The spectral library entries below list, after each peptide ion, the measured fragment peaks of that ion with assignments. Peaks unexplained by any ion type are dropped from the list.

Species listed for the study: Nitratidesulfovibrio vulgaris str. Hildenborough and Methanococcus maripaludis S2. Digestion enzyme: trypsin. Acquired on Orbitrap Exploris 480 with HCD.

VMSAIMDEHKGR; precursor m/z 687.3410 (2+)
104.054 80 imm(M)
110.072 84 imm(H)
175.120 264 y1
203.122 560 a2
231.116 248 b2
232.141 136 y2
272.161 84 internal SAI
290.118 54 internal MSA
318.150 118 b3
360.238 81 y3
371.175 231 b4-H2O
389.185 139 b4
403.205 53 internal MSAI
436.709 96 y7 2+
474.276 55 a5
493.251 122 y8 2+
497.296 161 y4
502.270 86 b5
528.770 153 y9 2+
563.281 51 y10-H2O 2+
572.284 601 y10 2+
626.344 213 y5
628.801 58 y11-H2O 2+
637.805 343 y11 2+
678.333 279 precursor-H2O 2+
741.365 401 y6
872.408 999 y7
985.496 471 y8
1056.529 210 y9
1142.537 56 b10
1143.561 959 y10
1274.605 63 y11
P(correct): 99%